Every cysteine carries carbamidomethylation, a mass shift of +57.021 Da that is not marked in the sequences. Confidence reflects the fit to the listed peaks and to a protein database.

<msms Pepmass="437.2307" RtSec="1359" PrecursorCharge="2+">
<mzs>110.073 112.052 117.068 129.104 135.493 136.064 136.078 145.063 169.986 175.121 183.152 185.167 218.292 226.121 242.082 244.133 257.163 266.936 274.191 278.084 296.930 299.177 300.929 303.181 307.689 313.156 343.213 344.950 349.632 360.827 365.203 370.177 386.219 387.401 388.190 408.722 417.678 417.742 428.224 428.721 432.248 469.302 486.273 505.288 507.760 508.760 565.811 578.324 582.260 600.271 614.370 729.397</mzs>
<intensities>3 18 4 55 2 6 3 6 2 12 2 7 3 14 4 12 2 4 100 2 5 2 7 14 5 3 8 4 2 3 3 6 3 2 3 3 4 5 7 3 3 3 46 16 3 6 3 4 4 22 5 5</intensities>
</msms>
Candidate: GSDKPDVR
Match confidence: confident
Modified residues: none
Calculated mass: 872.4352 Da
Precursor mass error: +13.3 ppm
Bond coverage: 6 of 7
Specificity: one end was not made by the enzyme
What each peak is: {"175.121": "y1", "274.191": "y2", "486.273": "y4", "614.370": "y5", "307.689": "y5++", "729.397": "y6", "365.203": "y6++", "408.722": "y7++", "145.063": "b2", "388.190": "b4", "600.271": "b6", "257.163": "y2-NH3", "299.177": "y5-NH3++", "242.082": "b3-H2O", "370.177": "b4-H2O", "582.260": "b6-H2O", "117.068": "a2", "428.224": "p-H2O++", "428.721": "p-NH3++", "244.133": "internal DK"}

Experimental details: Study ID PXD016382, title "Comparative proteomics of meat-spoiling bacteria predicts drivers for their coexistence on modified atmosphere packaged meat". The sample: material: bacterial cells; medium: meat simulation medium; time: exponential growth phase. Proteolytic enzyme: trypsin. MS instrument: Q Exactive HF-X | fragmentation: HCD.